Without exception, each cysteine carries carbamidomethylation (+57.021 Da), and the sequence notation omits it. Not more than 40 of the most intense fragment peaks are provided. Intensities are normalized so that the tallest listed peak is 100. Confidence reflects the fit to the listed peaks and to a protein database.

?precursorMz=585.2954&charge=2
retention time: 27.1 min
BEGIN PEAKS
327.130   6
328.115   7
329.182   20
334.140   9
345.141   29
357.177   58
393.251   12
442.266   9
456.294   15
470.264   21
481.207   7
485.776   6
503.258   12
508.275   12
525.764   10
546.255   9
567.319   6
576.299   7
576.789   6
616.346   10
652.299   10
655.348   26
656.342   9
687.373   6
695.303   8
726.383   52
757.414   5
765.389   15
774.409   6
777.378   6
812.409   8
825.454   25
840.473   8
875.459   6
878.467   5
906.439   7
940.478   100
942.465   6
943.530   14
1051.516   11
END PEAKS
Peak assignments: 393.251 (y3 +FVK); 508.275 (y4 +D); 655.348 (y5 +F); 726.383 (y6 +A); 825.454 (y7 +V); 940.478 (y8 +D); 345.141 (b3 +TQD); 1051.516 (y9-NH3); 525.764 (y9-H2O++); 327.130 (b3-H2O); 328.115 (b3-NH3); 576.789 (precursor-NH3++); 334.140 (int AFD); 481.207 (int AFDF)
Peptide candidates: {"TQDVAFDFVK": "99%"}
Modified residues: none | Elemental formula: C54H80N12O17 | Monoisotopic mass: 1168.5764 Da | Mass error: -0.2 ppm | Cleavages seen: 6 of 9 | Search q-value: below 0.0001 | Protein match: Aminopeptidase (MXAN_7158, Q1CWF2) | Precursor neutral mass: 1168.576 Da | Order not fixed by the main ion series: T1-Q2, F8-K10

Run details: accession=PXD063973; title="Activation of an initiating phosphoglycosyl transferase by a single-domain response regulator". Source species: Myxococcus xanthus DK 1622. Experimental condition: strain: DK1622 background; material: cells. Digested with trypsin. MS/MS on Orbitrap Exploris 480, fragmentation by HCD.